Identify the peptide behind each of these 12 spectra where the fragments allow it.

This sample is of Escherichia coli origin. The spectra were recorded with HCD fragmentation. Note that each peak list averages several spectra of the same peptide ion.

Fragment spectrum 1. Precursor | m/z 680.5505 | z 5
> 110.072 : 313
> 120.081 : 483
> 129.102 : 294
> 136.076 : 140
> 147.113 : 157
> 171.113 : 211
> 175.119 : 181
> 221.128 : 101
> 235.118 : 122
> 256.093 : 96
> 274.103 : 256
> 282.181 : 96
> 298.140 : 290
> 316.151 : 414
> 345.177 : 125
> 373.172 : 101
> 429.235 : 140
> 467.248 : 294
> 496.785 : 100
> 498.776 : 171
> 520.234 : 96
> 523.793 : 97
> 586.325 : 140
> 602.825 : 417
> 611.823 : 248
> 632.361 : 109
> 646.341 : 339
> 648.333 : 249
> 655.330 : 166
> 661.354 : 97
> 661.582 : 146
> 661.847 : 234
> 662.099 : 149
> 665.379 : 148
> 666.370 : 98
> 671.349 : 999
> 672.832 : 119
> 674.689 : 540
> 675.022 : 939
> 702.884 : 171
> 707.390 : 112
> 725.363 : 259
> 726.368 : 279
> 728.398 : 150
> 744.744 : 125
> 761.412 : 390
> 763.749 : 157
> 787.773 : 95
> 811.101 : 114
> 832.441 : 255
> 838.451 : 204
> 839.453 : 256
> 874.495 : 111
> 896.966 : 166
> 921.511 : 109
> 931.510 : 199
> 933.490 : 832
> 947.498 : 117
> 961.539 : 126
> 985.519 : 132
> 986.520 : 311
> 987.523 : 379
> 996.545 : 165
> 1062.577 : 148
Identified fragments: 147.113 = y1 | 665.379 = y6 | 496.785 = y10^2 | 602.825 = y12^2 | 646.341 = y13^2 | 702.884 = y14^2 | 744.744 = y22^3 | 763.749 = y23^3 | 811.101 = y25^3 | 129.102 = y1-H2O | 110.072 = imm. H | 120.081 = imm. F
Peptide: FGISEGMVM(ox)AAGPGGKDIFLLSPDAGAKPGHQVK - low; or FGISEGM(ox)VMAAGPGGKDIFLLSPDAGAKPGHQVK - very low
Too few site-determining ions to place the modification firmly.
Protein match: Methionine--tRNA ligase (metG, P00959)
Position in protein: 644-677

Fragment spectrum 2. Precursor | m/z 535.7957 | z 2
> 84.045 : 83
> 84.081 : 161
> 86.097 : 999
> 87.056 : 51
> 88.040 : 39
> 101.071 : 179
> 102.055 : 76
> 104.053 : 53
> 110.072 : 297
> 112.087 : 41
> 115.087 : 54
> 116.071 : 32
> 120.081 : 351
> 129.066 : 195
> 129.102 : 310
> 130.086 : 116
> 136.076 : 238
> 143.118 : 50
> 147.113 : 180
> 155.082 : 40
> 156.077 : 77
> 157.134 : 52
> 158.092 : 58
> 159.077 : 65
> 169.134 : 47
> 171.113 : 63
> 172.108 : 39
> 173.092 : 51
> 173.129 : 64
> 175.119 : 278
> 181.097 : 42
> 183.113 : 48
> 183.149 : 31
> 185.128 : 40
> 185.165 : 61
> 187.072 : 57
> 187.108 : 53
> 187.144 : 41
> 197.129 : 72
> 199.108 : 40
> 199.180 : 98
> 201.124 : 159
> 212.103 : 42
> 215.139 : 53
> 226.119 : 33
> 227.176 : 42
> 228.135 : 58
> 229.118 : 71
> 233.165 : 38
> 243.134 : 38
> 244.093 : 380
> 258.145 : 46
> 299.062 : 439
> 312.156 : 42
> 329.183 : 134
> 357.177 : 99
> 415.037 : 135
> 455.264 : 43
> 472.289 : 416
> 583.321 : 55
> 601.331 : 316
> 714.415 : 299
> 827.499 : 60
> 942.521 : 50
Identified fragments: 175.119 = y1 | 472.289 = y4 | 601.331 = y5 | 714.415 = y6 | 827.499 = y7 | 942.521 = y8 | 129.066 = b2 | 244.093 = b3 | 357.177 = b4 | 158.092 = y1-NH3 | 455.264 = y4-NH3 | 583.321 = y5-H2O | 101.071 = a2 | 329.183 = a4 | 159.077 = internal AD-CO | 171.113 = internal PT-CO | 173.129 = internal TV-CO | 181.097 = internal PT-H2O | 183.113 = internal TV-H2O | 187.072 = internal AD | 199.108 = internal PT | 199.180 = internal LI-CO | 201.124 = internal TV | 215.139 = internal IE-CO | 227.176 = internal LI | 229.118 = internal DL | 243.134 = internal IE | 84.045 = imm. E-H2O | 86.097 = imm. L/I | 88.040 = imm. D | 102.055 = imm. E | 112.087 = imm. R-NH3
Peptide: GADLIEPTVR - very high
Mods: none
Chemical formula: C46H79N13O16
Calculated monoisotopic mass: 1069.5768 Da
Protein match: Glutamyl-Q tRNA(Asp) synthetase (gluQ, P27305)
Position in protein: 201-210

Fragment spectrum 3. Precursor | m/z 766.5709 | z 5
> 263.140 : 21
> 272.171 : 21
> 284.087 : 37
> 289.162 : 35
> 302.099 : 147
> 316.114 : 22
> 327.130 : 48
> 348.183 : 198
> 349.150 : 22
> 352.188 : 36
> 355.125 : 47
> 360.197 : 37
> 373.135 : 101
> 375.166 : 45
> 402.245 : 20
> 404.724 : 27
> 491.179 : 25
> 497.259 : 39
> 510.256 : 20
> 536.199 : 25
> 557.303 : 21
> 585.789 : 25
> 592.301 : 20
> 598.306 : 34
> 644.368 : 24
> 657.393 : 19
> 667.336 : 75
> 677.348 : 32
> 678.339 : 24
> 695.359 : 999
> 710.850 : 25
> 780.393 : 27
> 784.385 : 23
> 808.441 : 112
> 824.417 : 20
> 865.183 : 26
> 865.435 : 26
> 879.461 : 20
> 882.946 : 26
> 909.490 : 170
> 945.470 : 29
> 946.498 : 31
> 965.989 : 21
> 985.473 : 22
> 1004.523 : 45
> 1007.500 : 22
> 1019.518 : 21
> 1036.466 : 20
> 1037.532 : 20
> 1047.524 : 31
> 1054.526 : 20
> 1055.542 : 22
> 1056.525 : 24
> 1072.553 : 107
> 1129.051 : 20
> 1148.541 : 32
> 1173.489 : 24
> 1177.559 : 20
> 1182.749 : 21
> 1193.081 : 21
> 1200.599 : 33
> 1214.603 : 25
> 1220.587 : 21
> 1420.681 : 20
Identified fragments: 360.197 = y3 | 497.259 = y4 | 598.306 = y5 | 695.359 = y6 | 348.183 = y6^2 | 808.441 = y7 | 404.724 = y7^2 | 909.490 = y8 | 1072.553 = y9 | 710.850 = y12^2 | 784.385 = y13^2 | 302.099 = b3 | 373.135 = b4 | 536.199 = b5 | 1173.489 = b11 | 677.348 = y6-H2O | 678.339 = y6-NH3 | 592.301 = y10-NH3^2 | 284.087 = b3-H2O | 355.125 = b4-H2O | 316.114 = internal DEA | 327.130 = internal YY | 349.150 = internal GYQ
Peptide: GDEAYSGSRSYYALAESVKNIFGYQYTIPTHQGR - high
Mods: none
Chemical formula: C171H250N46O55
Calculated monoisotopic mass: 3827.8180 Da
Protein match: Tryptophanase (tnaA, P0A853)
Position in protein: 70-103

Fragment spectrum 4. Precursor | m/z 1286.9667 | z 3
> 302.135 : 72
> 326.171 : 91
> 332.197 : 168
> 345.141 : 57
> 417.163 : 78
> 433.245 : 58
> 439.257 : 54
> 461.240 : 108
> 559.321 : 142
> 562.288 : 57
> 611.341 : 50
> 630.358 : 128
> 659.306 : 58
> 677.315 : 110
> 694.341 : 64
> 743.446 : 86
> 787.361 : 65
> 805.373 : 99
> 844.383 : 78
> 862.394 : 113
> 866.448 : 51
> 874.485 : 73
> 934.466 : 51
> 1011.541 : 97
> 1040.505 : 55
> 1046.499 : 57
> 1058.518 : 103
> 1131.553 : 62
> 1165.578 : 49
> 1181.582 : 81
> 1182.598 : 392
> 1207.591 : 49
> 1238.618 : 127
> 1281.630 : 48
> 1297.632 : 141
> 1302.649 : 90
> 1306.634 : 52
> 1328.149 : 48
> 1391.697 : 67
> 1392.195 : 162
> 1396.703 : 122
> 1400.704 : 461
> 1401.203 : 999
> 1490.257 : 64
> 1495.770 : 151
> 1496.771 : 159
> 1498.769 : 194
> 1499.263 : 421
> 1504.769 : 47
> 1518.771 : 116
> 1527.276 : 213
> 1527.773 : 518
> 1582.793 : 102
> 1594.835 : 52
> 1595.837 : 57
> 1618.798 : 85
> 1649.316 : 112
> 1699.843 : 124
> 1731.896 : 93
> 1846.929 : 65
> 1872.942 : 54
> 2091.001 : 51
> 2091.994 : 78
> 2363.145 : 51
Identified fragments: 559.321 = y5 | 630.358 = y6 | 743.446 = y7 | 874.485 = y8 | 1011.541 = y9 | 1595.837 = y15 | 2091.994 = y19 | 1046.499 = y19^2 | 1131.553 = y21^2 | 1238.618 = y23^2 | 1401.203 = y26^2 | 1499.263 = y28^2 | 1527.773 = y29^2 | 1649.316 = y31^2 | 1699.843 = y32^2 | 332.197 = b3 | 461.240 = b4 | 562.288 = b5 | 677.315 = b6 | 805.373 = b7 | 862.394 = b8 | 1058.518 = b10 | 1496.771 = b14 | 2363.145 = b22 | 1392.195 = y26-H2O^2 | 1490.257 = y28-H2O^2 | 1518.771 = y29-H2O^2 | 1582.793 = y30-H2O^2 | 659.306 = b6-H2O | 787.361 = b7-H2O | 844.383 = b8-H2O | 1040.505 = b10-H2O | 433.245 = a4 | 302.135 = internal AET | 326.171 = internal PVE | 345.141 = internal TDQ | 417.163 = internal AETD | 439.257 = internal PVEI | 611.341 = internal PVEITA
Peptide: FLAETDQGPVPVEITAVEDDHVVVDGN(deam)HMLAGQNLK - very high
Mods: deamidation on N27
Chemical formula: C168H264N44O58S
Calculated monoisotopic mass: 3857.8782 Da
Protein match: FKBP-type peptidyl-prolyl cis-trans isomerase SlyD (slyD, P0A9K9)
Position in protein: 96-131

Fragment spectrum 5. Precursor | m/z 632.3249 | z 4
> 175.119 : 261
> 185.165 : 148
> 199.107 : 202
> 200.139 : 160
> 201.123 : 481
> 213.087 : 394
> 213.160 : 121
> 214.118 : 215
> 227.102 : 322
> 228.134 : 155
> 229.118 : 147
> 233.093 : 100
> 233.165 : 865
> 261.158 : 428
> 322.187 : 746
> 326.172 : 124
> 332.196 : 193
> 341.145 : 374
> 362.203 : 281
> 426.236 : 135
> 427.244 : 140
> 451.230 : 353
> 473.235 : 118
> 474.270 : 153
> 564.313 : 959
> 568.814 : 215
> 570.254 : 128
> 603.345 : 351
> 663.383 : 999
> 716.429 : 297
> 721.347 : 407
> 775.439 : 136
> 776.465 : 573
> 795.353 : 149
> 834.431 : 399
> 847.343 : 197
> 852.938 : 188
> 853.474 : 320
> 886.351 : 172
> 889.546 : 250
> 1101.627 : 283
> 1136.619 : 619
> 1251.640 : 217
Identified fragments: 362.203 = y4 | 603.345 = y6 | 716.429 = y7 | 427.244 = y8^2 | 1136.619 = y10 | 568.814 = y10^2 | 1251.640 = y11 | 852.938 = y15^2 | 261.158 = b2 | 332.196 = b3 | 474.270 = b5 | 473.235 = y5-NH3 | 233.165 = a2 | 214.118 = internal AAA | 326.172 = internal IDP | 341.145 = internal PEN
Peptide: FIAAAANYPENIDPWHILQTGGK - high
Mods: none
Chemical formula: C117H172N30O33
Calculated monoisotopic mass: 2525.2703 Da
Protein match: NADPH-dependent aldehyde reductase YqhD (yqhD, Q46856)
Position in protein: 103-125

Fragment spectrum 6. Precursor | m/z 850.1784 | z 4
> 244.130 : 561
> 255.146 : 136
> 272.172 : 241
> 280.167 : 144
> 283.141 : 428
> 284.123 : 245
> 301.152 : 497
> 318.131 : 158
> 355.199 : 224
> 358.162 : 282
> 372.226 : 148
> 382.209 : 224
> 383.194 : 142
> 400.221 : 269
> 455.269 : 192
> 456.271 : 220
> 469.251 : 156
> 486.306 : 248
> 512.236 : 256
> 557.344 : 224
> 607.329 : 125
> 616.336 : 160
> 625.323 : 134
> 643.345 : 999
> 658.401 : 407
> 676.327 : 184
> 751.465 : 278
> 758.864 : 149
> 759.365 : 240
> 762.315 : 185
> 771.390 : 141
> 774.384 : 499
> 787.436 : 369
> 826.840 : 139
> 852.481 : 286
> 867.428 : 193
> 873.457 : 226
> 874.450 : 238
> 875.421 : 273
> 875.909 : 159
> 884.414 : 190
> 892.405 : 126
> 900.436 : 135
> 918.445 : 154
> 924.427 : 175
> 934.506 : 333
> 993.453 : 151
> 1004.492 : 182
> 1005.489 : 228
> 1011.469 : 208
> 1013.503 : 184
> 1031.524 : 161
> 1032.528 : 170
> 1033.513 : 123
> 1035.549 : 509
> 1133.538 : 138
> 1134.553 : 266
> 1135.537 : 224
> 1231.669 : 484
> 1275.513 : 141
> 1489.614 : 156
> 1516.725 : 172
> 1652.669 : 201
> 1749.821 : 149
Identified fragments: 272.172 = y2 | 486.306 = y4 | 557.344 = y5 | 658.401 = y6 | 787.436 = y7 | 934.506 = y8 | 1035.549 = y9 | 1231.669 = y11 | 616.336 = y11^2 | 301.152 = b4 | 400.221 = b5 | 1033.513 = b20^2 | 255.146 = y2-NH3 | 607.329 = y11-H2O^2 | 283.141 = b4-H2O | 382.209 = b5-H2O | 372.226 = a5 | 244.130 = internal ATA
Peptide: GATAVPGFIDAHLHIESSMMTPVTFETATLPR - high
Mods: none
Chemical formula: C151H237N39O46S2
Calculated monoisotopic mass: 3396.6846 Da
Protein match: Adenine deaminase (ade, P31441)
Position in protein: 79-110

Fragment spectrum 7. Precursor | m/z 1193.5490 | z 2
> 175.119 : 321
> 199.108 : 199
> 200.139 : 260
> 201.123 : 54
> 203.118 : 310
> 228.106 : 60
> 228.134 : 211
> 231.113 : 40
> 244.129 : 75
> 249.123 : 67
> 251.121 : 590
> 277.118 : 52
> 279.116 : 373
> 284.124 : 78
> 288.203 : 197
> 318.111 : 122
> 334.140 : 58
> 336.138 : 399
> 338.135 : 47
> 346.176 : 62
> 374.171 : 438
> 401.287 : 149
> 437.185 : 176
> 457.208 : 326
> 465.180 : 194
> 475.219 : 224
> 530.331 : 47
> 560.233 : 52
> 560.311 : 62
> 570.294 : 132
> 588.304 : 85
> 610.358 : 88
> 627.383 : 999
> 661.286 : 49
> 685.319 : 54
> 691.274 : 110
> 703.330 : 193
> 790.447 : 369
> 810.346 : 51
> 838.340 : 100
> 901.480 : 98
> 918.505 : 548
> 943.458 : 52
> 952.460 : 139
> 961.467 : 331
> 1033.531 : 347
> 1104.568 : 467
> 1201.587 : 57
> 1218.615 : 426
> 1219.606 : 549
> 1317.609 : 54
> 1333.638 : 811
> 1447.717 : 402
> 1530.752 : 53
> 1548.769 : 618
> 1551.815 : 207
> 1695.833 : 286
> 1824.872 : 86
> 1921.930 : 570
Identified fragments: 175.119 = y1 | 288.203 = y2 | 401.287 = y3 | 530.331 = y4 | 627.383 = y5 | 790.447 = y6 | 918.505 = y7 | 1033.531 = y8 | 1104.568 = y9 | 1219.606 = y10 | 1447.717 = y12 | 1548.769 = y13 | 1695.833 = y14 | 1824.872 = y15 | 1921.930 = y16 | 961.467 = y16^2 | 279.116 = b2 | 336.138 = b3 | 465.180 = b4 | 691.274 = b6 | 838.340 = b7 | 610.358 = y5-NH3 | 901.480 = y7-NH3 | 1201.587 = y10-H2O | 1530.752 = y13-H2O | 952.460 = y16-H2O^2 | 251.121 = a2 | 437.185 = a4 | 810.346 = a7 | 231.113 = internal FT-H2O | 249.123 = internal FT | 277.118 = internal EF | 284.124 = internal GEP | 318.111 = internal MGE | 374.171 = internal PEF | 475.219 = internal PEFT | 588.304 = internal PEFTI | 703.330 = internal PEFTID
Peptide: FMGEPEFTIDN(deam)ADQYPEILR - very high
Mods: deamidation on N11
Chemical formula: C107H156N24O36S
Calculated monoisotopic mass: 2385.0835 Da
Protein match: Glycine--tRNA ligase beta subunit (glyS, P00961)
Position in protein: 191-210

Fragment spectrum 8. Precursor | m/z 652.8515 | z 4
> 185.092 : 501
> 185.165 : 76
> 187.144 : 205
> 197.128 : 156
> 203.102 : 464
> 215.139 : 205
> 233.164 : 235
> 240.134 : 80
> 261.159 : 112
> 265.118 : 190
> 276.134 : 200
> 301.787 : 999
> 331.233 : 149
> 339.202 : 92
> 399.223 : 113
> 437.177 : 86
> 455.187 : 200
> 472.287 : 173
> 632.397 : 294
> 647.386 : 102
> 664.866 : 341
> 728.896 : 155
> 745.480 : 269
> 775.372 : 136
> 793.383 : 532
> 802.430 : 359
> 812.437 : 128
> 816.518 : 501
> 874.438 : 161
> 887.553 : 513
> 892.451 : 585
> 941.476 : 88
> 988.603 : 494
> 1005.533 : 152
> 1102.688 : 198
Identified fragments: 472.287 = y4 | 664.866 = y13^2 | 728.896 = y14^2 | 802.430 = y15^2 | 455.187 = b4 | 793.383 = b7 | 892.451 = b8 | 1005.533 = b9 | 812.437 = y8-NH3 | 941.476 = y9-NH3 | 437.177 = b4-H2O | 775.372 = b7-H2O | 874.438 = b8-H2O | 203.102 = a2 | 339.202 = internal PLQ
Peptide: ETHSPLQVIFQGSLLESGGRPVTR - high
Mods: none
Chemical formula: C114H186N34O36
Calculated monoisotopic mass: 2607.3769 Da
Protein match: Alpha-2-macroglobulin (yfhM, P76578)
Position in protein: 579-602

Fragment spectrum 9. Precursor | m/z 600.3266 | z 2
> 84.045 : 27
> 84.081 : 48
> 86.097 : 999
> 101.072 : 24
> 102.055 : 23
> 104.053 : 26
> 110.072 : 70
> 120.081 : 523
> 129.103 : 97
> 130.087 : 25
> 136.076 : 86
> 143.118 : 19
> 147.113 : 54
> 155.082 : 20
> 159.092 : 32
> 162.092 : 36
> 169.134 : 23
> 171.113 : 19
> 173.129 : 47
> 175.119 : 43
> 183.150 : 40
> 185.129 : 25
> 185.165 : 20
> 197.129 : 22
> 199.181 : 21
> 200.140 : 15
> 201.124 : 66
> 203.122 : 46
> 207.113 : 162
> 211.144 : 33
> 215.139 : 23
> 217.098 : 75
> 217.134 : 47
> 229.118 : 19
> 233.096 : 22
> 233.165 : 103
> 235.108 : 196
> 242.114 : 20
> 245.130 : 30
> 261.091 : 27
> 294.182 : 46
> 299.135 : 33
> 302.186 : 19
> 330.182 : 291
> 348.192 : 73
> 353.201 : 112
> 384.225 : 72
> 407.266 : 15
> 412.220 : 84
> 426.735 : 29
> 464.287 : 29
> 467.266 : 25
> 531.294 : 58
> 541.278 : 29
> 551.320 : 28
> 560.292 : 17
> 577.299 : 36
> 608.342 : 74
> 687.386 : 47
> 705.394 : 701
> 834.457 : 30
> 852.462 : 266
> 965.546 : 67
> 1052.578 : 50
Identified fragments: 147.113 = y1 | 294.182 = y2 | 407.266 = y3 | 464.287 = y4 | 551.320 = y5 | 608.342 = y6 | 705.394 = y7 | 353.201 = y7^2 | 852.462 = y8 | 426.735 = y8^2 | 965.546 = y9 | 1052.578 = y10 | 235.108 = b2 | 348.192 = b3 | 129.103 = y1-H2O | 130.087 = y1-NH3 | 687.386 = y7-H2O | 834.457 = y8-H2O | 217.098 = b2-H2O | 330.182 = b3-H2O | 207.113 = a2 | 143.118 = internal GL-CO | 155.082 = internal PG | 171.113 = internal GL | 173.129 = internal SI-CO | 201.124 = internal SI | 217.134 = internal FP-CO | 242.114 = internal PGS | 245.130 = internal FP | 299.135 = internal PGSG | 412.220 = internal PGSGL | 84.081 = imm. K-NH3 | 86.097 = imm. L/I | 120.081 = imm. F
Peptide: FSIFPGSGLFK - very high
Mods: none
Chemical formula: C60H86N12O14
Calculated monoisotopic mass: 1198.6386 Da
Protein match: ATP-dependent RNA helicase HrpA (hrpA, P43329)
Position in protein: 652-662

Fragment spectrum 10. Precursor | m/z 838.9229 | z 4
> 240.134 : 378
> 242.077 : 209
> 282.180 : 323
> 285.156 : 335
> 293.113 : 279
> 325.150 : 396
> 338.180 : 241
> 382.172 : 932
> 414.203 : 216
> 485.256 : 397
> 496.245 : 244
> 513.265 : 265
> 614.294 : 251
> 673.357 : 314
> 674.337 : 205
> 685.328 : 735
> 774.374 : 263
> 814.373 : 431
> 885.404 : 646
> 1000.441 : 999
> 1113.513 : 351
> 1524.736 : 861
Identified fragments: 338.180 = y2 | 485.256 = y3 | 614.294 = y4 | 685.328 = y5 | 814.373 = y6 | 885.404 = y7 | 1000.441 = y8 | 1113.513 = y9 | 1524.736 = y13 | 513.265 = b5 | 325.150 = b3-H2O | 382.172 = b4-H2O | 496.245 = b5-NH3 | 282.180 = internal PLA | 285.156 = internal NGL | 673.357 = internal PLAYLD
Peptide: EVNGLPLAYLDSAASAQKPSQVIDAEAEFYR - high
Mods: none
Chemical formula: C149H230N38O50
Calculated monoisotopic mass: 3351.6623 Da
Protein match: Cysteine desulfurase (sufS, P77444)
Position in protein: 18-48

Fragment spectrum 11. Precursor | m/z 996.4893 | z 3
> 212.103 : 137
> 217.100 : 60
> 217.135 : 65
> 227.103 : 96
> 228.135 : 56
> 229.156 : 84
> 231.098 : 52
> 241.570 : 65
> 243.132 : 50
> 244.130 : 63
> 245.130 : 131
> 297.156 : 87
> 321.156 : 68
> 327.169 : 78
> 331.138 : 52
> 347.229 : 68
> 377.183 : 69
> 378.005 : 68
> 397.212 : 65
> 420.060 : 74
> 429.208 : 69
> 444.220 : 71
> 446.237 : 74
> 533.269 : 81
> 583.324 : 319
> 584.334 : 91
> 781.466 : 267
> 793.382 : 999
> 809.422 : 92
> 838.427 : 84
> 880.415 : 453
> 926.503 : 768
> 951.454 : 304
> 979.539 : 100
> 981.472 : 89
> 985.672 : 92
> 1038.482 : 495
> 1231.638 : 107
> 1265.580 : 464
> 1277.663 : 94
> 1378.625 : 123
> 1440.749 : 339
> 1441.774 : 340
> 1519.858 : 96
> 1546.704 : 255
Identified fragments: 446.237 = y4 | 533.269 = y5 | 793.382 = y7 | 880.415 = y8 | 951.454 = y9 | 1038.482 = y10 | 1378.625 = y13 | 1546.704 = y15 | 1441.774 = b14 | 245.130 = y2-NH3 | 429.208 = y4-NH3 | 331.138 = b4-H2O | 444.220 = b5-H2O | 212.103 = internal NP | 227.103 = internal PE
Peptide: GGSFIGLN(deam)PIHALYPANPESASPYSPSSR - high
Mods: deamidation on N8
Chemical formula: C134H199N35O43
Calculated monoisotopic mass: 2986.4461 Da
Protein match: 4-alpha-glucanotransferase (malQ, P15977)
Position in protein: 178-206

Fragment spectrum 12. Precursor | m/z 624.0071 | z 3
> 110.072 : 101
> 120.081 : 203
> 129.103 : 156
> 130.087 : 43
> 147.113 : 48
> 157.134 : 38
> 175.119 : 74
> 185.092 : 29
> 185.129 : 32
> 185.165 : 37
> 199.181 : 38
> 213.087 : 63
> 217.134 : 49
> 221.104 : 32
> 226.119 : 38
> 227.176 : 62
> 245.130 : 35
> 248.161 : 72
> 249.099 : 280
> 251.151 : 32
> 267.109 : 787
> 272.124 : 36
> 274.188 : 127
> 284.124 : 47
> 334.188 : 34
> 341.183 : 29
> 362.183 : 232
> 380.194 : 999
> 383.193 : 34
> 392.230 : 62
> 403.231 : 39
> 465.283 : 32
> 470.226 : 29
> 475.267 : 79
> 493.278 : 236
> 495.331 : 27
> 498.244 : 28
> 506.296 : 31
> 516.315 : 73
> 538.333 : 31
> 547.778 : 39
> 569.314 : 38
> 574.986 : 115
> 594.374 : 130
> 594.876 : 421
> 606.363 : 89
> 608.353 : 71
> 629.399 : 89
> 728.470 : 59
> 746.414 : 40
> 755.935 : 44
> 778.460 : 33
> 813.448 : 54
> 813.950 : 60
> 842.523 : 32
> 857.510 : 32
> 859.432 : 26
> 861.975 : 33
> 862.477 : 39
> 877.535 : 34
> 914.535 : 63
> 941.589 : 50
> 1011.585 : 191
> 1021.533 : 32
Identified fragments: 175.119 = y1 | 274.188 = y2 | 403.231 = y3 | 516.315 = y4 | 629.399 = y5 | 728.470 = y6 | 857.510 = y7 | 914.535 = y8 | 1011.585 = y9 | 506.296 = y9^2 | 755.935 = y13^2 | 813.448 = y14^2 | 861.975 = y15^2 | 574.986 = y15^3 | 245.130 = b2 | 859.432 = b7 | 217.134 = a2 | 284.124 = internal PGE | 341.183 = internal PDK | 383.193 = internal PGEV | 470.226 = internal PDKE | 120.081 = imm. F | 813.950 = y14^2 13C | 862.477 = y15^2 13C
Peptide: FPDKENKPGEVILEVR - very high
Mods: none
Chemical formula: C84H136N22O26
Calculated monoisotopic mass: 1868.9996 Da
Protein match: Galactose/methyl galactoside import ATP-binding protein MglA (mglA, P0AAG8)
Position in protein: 254-269